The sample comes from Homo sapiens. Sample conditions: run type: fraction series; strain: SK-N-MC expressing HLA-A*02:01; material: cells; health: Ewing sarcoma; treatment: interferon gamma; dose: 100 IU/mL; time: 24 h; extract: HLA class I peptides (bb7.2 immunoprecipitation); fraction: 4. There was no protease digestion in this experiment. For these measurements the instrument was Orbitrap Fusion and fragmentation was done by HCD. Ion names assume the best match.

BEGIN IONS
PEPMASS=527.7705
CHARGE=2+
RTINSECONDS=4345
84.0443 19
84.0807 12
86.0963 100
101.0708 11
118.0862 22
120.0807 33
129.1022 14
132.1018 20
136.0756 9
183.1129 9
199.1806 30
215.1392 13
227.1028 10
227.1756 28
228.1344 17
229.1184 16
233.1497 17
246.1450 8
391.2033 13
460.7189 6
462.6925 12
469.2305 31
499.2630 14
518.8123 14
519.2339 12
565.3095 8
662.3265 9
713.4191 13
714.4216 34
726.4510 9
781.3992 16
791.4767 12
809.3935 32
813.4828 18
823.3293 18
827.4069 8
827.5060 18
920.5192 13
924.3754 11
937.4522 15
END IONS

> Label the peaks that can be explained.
[(118.0862, "y1"), (246.1450, "y2"), (827.4069, "y6"), (228.1344, "b3"), (499.2630, "b5"), (662.3265, "b6"), (809.3935, "b7"), (937.4522, "b8"), (469.2305, "b8^2"), (229.1184, "y2-NH3"), (460.7189, "b8-NH3^2"), (781.3992, "a7"), (84.0443, "Imm-Q-NH3"), (86.0963, "Imm-L/I"), (101.0708, "Imm-Q"), (120.0807, "Imm-F"), (136.0756, "Imm-Y")]

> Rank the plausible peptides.
GGLDRYFQV [high, 90%]; alternatively DIRNYFQV [very low, 5%]

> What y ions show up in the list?
y1, y2 and y6.